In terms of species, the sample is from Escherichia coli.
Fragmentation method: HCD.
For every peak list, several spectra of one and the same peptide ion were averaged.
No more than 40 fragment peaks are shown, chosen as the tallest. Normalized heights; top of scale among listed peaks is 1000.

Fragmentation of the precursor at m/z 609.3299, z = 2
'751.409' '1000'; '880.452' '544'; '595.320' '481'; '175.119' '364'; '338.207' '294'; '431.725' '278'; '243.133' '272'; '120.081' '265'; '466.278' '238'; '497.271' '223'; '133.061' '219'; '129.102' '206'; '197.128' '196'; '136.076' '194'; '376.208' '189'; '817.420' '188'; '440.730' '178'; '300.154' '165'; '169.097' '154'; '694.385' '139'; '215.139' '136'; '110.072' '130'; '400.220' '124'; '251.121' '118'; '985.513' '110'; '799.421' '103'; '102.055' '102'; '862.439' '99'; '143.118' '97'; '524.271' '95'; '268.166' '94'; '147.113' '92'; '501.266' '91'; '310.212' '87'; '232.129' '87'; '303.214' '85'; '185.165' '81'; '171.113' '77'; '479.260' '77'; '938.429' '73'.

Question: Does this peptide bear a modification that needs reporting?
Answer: Yes, the following: cyclisation to pyroglutamate on Q1.

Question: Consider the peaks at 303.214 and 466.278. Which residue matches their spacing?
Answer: Spacing 163.064 -> tyrosine (Y), residue mass 163.063.

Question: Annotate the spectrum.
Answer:
- imm. E, 102.055
- imm. Y, 136.076
- y1, 175.119
- a2, 197.128
- int(LE-CO), 215.139
- int(LE), 243.133
- int(LEG), 300.154
- y2, 303.214
- a3, 310.212
- b3, 338.207
- y6++, 376.208
- y7-H2O++, 431.725
- y7++, 440.730
- y3, 466.278
- y8++, 497.271
- b5, 524.271
- y4, 595.320
- y5, 694.385
- y6, 751.409
- y7-H2O, 862.439
- y7, 880.452

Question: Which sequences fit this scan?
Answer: Q[-17.0265]ILEGVEYKR
Est. probability: 99%
Other candidates: none in contention

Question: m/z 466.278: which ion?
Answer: m/z 466.278 corresponds to y3, i.e. the last 3 residues (YKR), charge 1+.

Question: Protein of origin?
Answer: HTH-type transcriptional regulator KdgR (kdgR, P76268), residues 162 to 171.

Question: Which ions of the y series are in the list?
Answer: y1, y2, y3, y4, y5, y6, y7 and y8.

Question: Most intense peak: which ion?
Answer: The ion at m/z 751.409 is y6, corresponding to the last 6 residues (GVEYKR), charge 1+.